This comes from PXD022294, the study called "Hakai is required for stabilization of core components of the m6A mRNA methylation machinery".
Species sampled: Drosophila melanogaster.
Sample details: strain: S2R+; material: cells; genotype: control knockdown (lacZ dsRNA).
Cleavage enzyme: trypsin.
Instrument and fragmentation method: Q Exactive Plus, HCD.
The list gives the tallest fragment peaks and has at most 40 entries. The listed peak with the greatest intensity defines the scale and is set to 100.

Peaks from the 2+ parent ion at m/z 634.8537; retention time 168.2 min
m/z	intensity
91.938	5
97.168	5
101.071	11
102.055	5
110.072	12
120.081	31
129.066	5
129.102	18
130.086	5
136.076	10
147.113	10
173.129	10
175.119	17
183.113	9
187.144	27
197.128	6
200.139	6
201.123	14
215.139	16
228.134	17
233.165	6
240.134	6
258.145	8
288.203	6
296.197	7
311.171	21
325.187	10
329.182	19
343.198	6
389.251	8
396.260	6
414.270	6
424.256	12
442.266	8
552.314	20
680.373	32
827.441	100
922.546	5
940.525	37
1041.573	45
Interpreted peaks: 827.441: y6+, 1041.573: y8+, 940.525: y7+, 680.373: y5+, 120.081: immonium F, 187.144: int(TL-CO), 311.171: b4-H2O+, 552.314: y4+, 329.182: b4+, 228.134: b3+, 175.119: y1+, 215.139: int(TL), 201.123: int(VT), 424.256: b5-H2O+, 101.071: a2+, 173.129: int(VT-CO), 136.076: immonium Y, 183.113: int(VT-H2O), 389.251: y3+, 258.145: int(GVT), 442.266: b5+, 288.203: y2+, 240.134: int(GVT-H2O), 200.139: a3+, 414.270: a5+, 197.128: int(TL-H2O), 129.066: b2+
Proposed peptide: AGVTLFQYTLR
Reliability: near certain
Close rivals: nothing close
Mods: none | Molecular formula: C59H93N15O16 | Mass error: +0.3 ppm | Bonds covered: 9 of 10 | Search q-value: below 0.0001 | Source protein: Endoribonuclease Dcr-1 (Dcr-1, Q9VCU9) | Residues: 856-866 | Protein's organism: Drosophila melanogaster | Order not shown by the fragments: A1-G2